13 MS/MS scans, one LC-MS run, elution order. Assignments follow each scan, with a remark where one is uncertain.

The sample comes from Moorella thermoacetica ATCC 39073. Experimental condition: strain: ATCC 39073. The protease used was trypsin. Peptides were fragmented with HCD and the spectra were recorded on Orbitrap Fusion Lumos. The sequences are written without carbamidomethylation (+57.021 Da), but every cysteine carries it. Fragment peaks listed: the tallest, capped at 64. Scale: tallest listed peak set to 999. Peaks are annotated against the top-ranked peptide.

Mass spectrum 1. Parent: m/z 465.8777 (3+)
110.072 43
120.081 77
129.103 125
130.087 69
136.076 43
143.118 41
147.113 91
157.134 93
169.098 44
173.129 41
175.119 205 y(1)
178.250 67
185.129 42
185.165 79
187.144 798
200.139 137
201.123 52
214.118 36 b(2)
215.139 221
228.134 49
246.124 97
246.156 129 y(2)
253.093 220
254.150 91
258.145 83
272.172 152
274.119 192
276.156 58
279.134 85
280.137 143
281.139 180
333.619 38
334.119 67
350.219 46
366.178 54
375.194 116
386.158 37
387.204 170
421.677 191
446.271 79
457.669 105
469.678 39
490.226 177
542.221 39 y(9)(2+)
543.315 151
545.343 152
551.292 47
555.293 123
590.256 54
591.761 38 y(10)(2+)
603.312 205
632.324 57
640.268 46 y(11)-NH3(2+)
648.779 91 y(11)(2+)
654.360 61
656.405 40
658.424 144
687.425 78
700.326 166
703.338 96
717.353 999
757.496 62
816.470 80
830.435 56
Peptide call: VNVDENQELAAR with a calcium ion in place of two protons (+37.947 Da) (unlocalised) - 40%; else another sequence or form - 60%

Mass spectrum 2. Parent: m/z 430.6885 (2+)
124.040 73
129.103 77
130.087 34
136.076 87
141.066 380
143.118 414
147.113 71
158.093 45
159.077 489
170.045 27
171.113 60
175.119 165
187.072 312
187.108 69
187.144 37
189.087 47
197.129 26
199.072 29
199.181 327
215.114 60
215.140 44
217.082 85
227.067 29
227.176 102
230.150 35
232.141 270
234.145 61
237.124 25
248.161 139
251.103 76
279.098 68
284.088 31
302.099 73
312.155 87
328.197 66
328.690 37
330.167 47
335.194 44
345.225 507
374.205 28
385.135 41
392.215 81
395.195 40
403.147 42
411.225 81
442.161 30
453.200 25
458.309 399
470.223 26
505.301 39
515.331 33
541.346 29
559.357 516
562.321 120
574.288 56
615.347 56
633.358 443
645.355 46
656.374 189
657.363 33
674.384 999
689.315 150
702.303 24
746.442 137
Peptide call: no confident match

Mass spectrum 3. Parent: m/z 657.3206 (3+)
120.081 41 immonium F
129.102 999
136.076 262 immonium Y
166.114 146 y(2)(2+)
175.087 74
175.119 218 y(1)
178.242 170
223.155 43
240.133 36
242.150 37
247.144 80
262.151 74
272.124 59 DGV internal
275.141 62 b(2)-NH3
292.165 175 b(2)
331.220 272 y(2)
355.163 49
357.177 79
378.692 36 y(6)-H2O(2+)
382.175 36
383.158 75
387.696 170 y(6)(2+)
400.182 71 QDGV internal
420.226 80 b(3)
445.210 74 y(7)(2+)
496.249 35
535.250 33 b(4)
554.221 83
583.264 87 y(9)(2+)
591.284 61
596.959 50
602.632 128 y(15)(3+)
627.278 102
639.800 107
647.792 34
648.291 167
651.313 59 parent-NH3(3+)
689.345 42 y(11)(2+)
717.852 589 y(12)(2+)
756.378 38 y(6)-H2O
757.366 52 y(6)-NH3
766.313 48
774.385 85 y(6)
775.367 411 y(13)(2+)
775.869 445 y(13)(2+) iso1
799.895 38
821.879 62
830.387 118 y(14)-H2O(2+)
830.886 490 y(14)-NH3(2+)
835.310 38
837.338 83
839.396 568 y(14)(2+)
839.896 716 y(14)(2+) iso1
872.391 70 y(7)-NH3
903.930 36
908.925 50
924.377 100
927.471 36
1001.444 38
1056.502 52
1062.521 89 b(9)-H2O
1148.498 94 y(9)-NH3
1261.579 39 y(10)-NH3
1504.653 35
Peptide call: YKQDGVIFEDQEADRR picked at isotope +1 - 99%
Mods: none | Calculated monoisotopic mass: 1967.9337 Da | Order not fixed by the main ion series: V6-I7, F8-E9, Q11-D14

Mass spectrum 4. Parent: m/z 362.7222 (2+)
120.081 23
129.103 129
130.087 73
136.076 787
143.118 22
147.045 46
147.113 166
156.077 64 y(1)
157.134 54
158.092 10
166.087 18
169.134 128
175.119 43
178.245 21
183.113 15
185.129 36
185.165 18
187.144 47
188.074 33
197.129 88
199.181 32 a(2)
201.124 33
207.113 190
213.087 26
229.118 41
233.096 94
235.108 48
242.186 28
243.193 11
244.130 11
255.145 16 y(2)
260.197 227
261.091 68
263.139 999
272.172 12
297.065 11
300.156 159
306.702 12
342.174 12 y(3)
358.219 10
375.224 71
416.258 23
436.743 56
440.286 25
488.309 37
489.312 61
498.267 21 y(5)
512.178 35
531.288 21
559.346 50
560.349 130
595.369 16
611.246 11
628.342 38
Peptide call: ILGVSVH - 55%; else another sequence or form - 45%

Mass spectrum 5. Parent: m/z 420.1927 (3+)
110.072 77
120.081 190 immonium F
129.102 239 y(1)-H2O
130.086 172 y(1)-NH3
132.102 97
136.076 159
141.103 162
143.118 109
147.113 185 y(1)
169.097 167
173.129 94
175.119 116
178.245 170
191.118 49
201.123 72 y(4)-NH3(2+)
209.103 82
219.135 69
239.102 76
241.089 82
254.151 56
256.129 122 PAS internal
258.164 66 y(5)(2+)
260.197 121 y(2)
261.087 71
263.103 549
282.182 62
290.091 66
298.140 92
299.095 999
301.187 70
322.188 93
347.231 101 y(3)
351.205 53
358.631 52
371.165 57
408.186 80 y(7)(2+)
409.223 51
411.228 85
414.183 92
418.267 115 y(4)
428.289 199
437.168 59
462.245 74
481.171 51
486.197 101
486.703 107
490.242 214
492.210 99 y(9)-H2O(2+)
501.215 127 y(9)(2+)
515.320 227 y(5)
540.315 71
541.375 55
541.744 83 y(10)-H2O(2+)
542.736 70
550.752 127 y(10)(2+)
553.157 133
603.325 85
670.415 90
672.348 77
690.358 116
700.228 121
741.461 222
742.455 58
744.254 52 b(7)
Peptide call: GTVGEDFPASLK, carrying a calcium ion in place of two protons (+37.947 Da) at an undetermined site - 90%

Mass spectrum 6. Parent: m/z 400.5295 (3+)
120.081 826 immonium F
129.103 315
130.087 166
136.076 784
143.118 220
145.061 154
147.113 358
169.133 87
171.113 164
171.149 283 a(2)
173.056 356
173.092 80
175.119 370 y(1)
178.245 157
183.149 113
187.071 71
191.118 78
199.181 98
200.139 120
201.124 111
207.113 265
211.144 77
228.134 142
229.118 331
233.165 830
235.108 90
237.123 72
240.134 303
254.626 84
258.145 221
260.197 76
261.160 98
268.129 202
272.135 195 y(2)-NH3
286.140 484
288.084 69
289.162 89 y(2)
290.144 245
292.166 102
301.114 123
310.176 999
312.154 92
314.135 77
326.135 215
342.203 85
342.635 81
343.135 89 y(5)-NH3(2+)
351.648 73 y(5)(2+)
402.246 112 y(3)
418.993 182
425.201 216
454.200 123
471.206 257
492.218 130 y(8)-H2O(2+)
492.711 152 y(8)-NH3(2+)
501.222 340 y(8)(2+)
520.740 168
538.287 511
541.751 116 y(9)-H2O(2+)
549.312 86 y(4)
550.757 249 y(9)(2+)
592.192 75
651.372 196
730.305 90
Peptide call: VVAVEDFINR and a calcium ion in place of two protons (+37.947 Da), position not fixed by the fragments - 90%
Protein match: AAA+ ATPase domain-containing protein (Moth_0638, Q2RKS3) | Taxon: Moorella thermoacetica

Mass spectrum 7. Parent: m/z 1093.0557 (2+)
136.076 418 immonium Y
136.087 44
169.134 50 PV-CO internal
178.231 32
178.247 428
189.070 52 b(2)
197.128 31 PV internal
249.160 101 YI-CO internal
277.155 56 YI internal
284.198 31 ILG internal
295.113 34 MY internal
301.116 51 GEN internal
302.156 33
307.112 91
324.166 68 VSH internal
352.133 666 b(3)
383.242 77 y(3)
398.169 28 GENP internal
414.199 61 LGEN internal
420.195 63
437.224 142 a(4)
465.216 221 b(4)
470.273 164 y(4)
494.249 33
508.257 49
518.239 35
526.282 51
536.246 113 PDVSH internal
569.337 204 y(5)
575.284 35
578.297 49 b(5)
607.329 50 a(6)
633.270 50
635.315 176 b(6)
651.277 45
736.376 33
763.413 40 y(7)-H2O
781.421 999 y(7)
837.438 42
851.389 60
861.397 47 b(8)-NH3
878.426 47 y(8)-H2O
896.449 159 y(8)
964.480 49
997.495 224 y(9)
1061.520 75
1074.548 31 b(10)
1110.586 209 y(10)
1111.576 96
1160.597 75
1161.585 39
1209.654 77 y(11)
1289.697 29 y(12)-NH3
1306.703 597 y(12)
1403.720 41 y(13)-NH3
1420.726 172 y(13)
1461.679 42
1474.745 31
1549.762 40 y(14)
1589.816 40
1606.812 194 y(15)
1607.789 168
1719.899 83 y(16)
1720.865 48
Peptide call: GMYILGENPVLTDPDVSHVK picked at isotope +1 - 99%
Mods: none | Calculated monoisotopic mass: 2183.0933 Da | Order not fixed by the main ion series: G1-M2, P14-D15, H18-K20

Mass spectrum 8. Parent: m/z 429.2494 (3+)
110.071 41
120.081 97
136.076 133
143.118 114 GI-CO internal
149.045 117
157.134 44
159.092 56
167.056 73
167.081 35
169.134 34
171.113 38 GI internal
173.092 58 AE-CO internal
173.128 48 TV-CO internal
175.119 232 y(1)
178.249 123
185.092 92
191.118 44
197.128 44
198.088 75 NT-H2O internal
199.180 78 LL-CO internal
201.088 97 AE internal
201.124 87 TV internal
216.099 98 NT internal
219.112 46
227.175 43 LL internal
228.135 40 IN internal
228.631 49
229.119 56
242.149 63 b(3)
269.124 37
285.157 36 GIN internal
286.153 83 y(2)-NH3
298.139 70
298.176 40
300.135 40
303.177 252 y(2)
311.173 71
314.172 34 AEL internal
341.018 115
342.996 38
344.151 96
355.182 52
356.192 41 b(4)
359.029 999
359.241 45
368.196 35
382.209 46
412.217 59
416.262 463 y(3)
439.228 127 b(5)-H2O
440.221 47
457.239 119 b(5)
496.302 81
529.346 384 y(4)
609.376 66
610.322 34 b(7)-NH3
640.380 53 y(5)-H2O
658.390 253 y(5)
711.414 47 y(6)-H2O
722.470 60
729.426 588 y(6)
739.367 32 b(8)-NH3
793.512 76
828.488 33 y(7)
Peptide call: AGINTVAELLQR picked at isotope +1 - 99%
Mods: none | Calculated monoisotopic mass: 1283.7197 Da | Order not fixed by the main ion series: A1-I3

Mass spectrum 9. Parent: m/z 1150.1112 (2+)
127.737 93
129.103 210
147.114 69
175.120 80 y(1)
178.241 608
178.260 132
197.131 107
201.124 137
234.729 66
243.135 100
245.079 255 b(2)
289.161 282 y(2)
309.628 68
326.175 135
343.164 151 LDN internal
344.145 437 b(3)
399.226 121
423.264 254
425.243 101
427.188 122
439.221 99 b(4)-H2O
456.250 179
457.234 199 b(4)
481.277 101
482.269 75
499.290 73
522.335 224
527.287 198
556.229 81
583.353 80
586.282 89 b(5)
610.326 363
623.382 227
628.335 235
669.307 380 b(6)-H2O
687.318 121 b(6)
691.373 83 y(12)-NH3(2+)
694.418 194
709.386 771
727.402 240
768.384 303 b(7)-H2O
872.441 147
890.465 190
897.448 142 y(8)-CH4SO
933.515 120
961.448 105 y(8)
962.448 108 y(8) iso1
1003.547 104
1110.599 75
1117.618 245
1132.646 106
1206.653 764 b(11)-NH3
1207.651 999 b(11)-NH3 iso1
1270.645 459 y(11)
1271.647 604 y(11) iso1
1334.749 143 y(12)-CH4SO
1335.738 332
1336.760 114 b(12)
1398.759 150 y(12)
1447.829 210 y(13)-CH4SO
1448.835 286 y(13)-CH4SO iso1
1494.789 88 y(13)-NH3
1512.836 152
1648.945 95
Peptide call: DEVLETVIKPVIPAEM(+15.99)LDNR picked at isotope +2 - 99%
Mods: oxidation on M16 | Calculated monoisotopic mass: 2296.1984 Da | Order not fixed by the main ion series: D1-E2, V7-I8, P10-I12, P13-D18

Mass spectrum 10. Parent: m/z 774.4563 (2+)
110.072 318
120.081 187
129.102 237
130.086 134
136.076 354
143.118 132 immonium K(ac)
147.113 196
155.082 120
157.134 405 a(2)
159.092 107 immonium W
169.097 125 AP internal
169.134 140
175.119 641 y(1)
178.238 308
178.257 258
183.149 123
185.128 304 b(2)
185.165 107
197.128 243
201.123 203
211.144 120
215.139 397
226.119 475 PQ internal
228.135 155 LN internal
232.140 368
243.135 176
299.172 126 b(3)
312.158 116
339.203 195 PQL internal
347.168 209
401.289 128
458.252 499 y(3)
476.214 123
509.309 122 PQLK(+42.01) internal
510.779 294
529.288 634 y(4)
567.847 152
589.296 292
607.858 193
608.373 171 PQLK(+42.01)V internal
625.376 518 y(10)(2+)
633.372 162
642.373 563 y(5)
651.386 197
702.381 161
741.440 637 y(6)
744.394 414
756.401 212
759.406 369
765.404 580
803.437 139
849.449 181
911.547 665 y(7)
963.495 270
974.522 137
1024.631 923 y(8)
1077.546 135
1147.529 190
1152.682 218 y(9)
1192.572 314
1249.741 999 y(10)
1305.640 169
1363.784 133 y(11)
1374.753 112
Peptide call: ALNPQLK(+42.01)VIAPWR - 90%
Mods: acetylation on K7 | Calculated monoisotopic mass: 1546.8984 Da | Order not fixed by the main ion series: A1-L2, P11-W12

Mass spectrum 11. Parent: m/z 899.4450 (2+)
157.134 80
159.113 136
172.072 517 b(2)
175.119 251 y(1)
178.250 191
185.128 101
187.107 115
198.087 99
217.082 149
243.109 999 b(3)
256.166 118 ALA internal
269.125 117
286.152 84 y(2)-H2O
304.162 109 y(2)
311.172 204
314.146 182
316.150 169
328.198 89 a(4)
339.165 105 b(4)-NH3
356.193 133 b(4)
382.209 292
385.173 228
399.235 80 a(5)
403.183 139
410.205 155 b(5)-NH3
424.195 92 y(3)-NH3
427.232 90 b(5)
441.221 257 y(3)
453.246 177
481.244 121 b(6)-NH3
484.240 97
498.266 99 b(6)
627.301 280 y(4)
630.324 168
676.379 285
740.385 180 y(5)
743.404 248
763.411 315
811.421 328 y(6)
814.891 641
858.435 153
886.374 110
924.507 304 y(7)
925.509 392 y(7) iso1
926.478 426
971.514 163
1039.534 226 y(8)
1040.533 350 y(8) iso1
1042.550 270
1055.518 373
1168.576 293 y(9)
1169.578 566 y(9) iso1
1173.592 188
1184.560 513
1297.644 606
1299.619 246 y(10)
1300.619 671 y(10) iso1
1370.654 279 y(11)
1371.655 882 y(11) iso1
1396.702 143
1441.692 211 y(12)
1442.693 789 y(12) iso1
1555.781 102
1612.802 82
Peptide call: GNALAAMEDIALWHER picked at isotope +1 - 98%
Mods: none | Calculated monoisotopic mass: 1795.8676 Da | Order not fixed by the main ion series: G1-N2

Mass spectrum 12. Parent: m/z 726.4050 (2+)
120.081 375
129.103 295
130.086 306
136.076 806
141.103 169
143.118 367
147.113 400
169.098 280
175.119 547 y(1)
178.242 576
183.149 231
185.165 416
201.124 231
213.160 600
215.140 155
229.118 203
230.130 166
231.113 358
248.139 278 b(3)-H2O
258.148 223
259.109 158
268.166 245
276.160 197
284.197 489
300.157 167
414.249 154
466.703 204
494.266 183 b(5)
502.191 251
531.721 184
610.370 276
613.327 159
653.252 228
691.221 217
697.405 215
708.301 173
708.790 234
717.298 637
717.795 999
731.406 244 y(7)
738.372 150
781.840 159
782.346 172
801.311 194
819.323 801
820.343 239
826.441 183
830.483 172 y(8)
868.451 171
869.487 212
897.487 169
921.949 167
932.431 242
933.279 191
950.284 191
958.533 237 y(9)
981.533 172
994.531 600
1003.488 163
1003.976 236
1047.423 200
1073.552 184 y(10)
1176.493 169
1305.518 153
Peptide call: PPALDQVVAGTLDR - 45%; else LVMTRLFTSEVR - 5%; else another sequence or form - 50%
Different peptides fit this precursor.

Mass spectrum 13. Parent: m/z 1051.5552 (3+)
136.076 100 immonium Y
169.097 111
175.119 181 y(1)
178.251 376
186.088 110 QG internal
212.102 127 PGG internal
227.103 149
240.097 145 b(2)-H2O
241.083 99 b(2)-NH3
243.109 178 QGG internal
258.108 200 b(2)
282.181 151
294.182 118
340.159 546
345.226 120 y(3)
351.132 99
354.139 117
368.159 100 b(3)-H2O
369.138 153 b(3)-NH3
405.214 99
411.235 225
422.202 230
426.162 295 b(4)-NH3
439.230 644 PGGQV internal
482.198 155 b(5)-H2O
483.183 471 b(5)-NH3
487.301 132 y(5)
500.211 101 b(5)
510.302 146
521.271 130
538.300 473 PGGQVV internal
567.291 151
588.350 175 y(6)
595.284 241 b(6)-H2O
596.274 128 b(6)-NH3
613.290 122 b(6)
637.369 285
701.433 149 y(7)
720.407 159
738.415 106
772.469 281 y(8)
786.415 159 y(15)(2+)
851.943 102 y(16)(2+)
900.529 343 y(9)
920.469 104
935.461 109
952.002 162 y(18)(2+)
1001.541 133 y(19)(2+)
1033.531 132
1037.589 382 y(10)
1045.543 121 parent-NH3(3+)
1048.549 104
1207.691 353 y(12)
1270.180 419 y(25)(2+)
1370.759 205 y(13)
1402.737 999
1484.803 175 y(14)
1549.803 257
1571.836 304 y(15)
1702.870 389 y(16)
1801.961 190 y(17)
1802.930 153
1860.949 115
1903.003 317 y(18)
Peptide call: QEQGGLPGGQVVVTVMSNYGLHQALTAAGLR picked at isotope +1 - 99%
Mods: none | Calculated monoisotopic mass: 3150.6244 Da | Order not fixed by the main ion series: Q1-E2, Q3-G5, P7-V12, G20-L21, G29-L30